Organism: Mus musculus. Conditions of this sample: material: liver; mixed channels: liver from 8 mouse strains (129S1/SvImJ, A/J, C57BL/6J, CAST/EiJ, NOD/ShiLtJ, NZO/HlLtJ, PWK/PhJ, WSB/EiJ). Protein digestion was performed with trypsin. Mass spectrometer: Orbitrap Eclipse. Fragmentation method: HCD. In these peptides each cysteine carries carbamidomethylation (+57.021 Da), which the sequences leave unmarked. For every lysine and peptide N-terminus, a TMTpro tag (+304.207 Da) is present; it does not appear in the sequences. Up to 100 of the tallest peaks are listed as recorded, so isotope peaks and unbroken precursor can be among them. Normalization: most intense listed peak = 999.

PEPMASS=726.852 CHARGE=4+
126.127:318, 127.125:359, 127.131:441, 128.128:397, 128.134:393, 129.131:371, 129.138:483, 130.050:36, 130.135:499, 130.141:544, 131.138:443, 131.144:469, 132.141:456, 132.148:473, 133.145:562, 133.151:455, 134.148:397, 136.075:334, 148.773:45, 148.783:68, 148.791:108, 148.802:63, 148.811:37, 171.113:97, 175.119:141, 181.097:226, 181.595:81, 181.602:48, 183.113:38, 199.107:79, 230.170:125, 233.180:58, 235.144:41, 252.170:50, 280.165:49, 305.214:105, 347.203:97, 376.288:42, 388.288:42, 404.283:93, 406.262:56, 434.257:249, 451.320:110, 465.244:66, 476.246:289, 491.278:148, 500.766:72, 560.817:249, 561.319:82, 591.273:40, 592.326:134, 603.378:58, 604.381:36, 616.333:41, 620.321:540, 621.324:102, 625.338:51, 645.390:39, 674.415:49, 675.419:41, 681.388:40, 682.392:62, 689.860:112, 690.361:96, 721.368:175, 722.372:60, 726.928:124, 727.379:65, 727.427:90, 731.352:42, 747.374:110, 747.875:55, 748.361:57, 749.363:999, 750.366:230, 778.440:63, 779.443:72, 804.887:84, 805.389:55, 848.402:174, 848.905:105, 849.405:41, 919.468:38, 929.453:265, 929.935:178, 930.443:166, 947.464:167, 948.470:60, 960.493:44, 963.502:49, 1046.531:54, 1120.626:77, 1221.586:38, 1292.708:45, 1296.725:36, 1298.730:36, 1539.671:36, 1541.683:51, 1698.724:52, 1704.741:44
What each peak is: 126.127 [tag reporter] | 127.125 [tag reporter] | 127.131 [tag reporter] | 128.128 [tag reporter] | 128.134 [tag reporter] | 129.131 [tag reporter] | 129.138 [tag reporter] | 130.135 [tag reporter] | 130.141 [tag reporter] | 131.138 [tag reporter] | 131.144 [tag reporter] | 132.141 [tag reporter] | 132.148 [tag reporter] | 133.145 [tag reporter] | 133.151 [tag reporter] | 134.148 [tag reporter] | 136.075 [immonium Y] | 171.113 [int. PT-CO] | 175.119 [y1] | 181.097 [int. PT-H2O] | 199.107 [int. PT] | 305.214 [cleaved tag] | 347.203 [y3] | 406.262 [a1] | 434.257 [b1] | 476.246 [y4] | 491.278 [b2] | 560.817 [y7^2+] | 561.319 [y7^2+ iso1] | 591.273 [y5] | 592.326 [a3] | 616.333 [y8-H2O^2+] | 620.321 [b3] | 621.324 [b3 iso1] | 625.338 [y8^2+] | 645.390 [int. PKD] | 689.860 [y9^2+] | 690.361 [y9^2+ iso1] | 721.368 [a4] | 722.372 [a4 iso1] | 731.352 [b4-H2O] | 747.374 [y10^2+] | 747.875 [y10^2+ iso1] | 749.363 [b4] | 750.366 [b4 iso1] | 804.887 [y11^2+] | 805.389 [y11^2+ iso1] | 848.402 [y12^2+] | 848.905 [y12^2+ iso1] | 849.405 [y12^2+ iso2] | 919.468 [a6] | 929.453 [b6-H2O] | 929.935 [y13^2+] | 930.443 [y13^2+ iso1] | 947.464 [b6] | 948.470 [b6 iso1] | 1046.531 [b7] | 1120.626 [y7]
First choice: EGEEPTVYSDDEEPKDETAR [99%]
Calculated mass: 2903.3806 Da
Backbone bonds with an ion: 16 of 19
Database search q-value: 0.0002
Protein match: Membrane-associated progesterone receptor component 1 (Pgrmc1, O55022)
Species: Mus musculus